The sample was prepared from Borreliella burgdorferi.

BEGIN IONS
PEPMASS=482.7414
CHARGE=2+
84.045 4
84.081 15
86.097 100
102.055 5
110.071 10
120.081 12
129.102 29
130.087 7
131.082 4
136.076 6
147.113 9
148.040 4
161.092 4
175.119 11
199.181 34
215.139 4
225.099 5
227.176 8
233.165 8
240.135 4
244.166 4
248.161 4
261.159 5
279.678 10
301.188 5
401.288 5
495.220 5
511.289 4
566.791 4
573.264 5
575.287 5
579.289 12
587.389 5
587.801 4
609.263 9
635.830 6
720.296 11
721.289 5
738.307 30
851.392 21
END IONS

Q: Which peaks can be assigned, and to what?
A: y1 +K = 147.113, y2 +N = 261.159, y6 = 738.307, y7 +L = 851.392, b2 +IL = 227.176, y1-H2O = 129.102, y1-NH3 = 130.087, y6-H2O = 720.296, y6-NH3 = 721.289, a2 = 199.181, immonium E-H2O = 84.045, immonium K-NH3 = 84.081, immonium L/I = 86.097, immonium E = 102.055

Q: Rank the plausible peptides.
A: ILSEM[Oxidation]NNK
Confidence in the match: confident

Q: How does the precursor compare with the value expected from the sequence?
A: Error in ppm: -1.3 (calculated m/z 482.7420).

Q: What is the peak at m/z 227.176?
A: At m/z 227.176 the ion is b2, which denotes the first 2 residues (IL), charge 1+.

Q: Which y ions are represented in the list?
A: y1, y2, y6 and y7.